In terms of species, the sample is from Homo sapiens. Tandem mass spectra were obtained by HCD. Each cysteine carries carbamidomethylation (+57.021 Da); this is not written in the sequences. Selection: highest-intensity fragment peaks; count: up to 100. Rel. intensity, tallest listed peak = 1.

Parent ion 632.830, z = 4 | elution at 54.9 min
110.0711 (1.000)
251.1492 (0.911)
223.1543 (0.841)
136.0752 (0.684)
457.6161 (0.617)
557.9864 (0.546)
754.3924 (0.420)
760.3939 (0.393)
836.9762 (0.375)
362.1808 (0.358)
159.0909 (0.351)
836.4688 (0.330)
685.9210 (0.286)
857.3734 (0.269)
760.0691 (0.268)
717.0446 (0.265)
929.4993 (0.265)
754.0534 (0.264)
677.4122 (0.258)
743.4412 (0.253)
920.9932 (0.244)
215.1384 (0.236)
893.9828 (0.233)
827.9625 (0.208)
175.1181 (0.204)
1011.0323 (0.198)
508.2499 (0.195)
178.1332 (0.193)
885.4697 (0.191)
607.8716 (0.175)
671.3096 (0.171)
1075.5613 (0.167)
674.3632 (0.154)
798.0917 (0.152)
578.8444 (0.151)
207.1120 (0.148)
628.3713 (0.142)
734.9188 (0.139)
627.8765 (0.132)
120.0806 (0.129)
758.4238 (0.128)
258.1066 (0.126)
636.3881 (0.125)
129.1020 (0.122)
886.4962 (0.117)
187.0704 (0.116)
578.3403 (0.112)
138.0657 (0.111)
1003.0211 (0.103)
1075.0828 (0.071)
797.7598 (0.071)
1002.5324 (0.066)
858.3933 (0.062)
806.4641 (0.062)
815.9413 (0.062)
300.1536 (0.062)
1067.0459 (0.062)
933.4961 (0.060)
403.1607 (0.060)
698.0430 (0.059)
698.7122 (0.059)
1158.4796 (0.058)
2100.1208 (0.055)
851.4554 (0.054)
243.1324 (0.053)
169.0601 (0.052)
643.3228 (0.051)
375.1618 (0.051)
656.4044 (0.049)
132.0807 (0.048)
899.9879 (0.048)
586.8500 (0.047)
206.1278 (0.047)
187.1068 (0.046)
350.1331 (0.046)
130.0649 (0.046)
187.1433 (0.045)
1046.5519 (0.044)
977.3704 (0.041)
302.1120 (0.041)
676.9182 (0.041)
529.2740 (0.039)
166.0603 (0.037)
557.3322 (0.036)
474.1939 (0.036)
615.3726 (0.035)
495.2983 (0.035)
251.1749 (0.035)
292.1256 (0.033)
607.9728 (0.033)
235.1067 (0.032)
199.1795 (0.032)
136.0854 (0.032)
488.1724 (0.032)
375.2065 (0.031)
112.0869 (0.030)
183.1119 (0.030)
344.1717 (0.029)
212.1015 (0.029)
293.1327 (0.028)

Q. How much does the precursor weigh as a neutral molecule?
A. The calculation (m/z − 1.00728) × 4 returns 2527.291 Da.

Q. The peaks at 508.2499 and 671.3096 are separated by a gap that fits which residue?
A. The interval measures 163.0597 and matches tyrosine (Y), residue mass 163.0633.

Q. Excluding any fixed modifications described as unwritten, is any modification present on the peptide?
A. No, nothing to report.

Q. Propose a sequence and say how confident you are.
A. HLEGAYADWDVVMSRLRILRQ
Conf.: confident, 99%

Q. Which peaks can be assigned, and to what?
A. {"110.07": "imm. H", "112.09": "imm. R-NH3", "136.08": "imm. Y", "159.09": "imm. W", "169.06": "int(EG-H2O)", "187.07": "int(EG)", "207.11": "int(AY-CO)", "215.14": "int(LE-CO)", "223.15": "a2", "235.11": "int(AY)", "243.13": "int(LE)", "251.15": "b2", "258.11": "int(EGA)", "292.13": "int(GAY)", "300.15": "int(LEG)", "302.11": "int(DW)", "350.13": "int(YAD)", "362.18": "b3-H2O", "457.62": "y11+++", "488.17": "int(ADWD)", "508.25": "b5", "557.99": "y13+++", "578.34": "y9-NH3++", "578.84": "y9-NH3++ isotope", "586.85": "y9++", "627.88": "y10-NH3++", "636.39": "y10++", "671.31": "b6", "674.36": "y16+++", "676.92": "y11-H2O++", "677.41": "y11-NH3++", "685.92": "y11++", "698.04": "y17+++", "717.04": "y18+++", "734.92": "y12-NH3++", "743.44": "y12++", "760.07": "y19+++", "797.76": "y20+++", "798.09": "y20+++ isotope", "827.96": "y13-NH3++", "836.47": "y13++", "836.98": "y13++ isotope", "857.37": "b8", "885.47": "y14-NH3++", "893.98": "y14++", "920.99": "y15-NH3++", "929.50": "y15++", "1002.53": "y16-NH3++", "1011.03": "y16++", "1046.55": "y17++", "1075.08": "y18++", "1158.48": "b10"}

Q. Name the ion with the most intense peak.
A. The peak at m/z 110.0711 is imm. H: the immonium ion of histidine.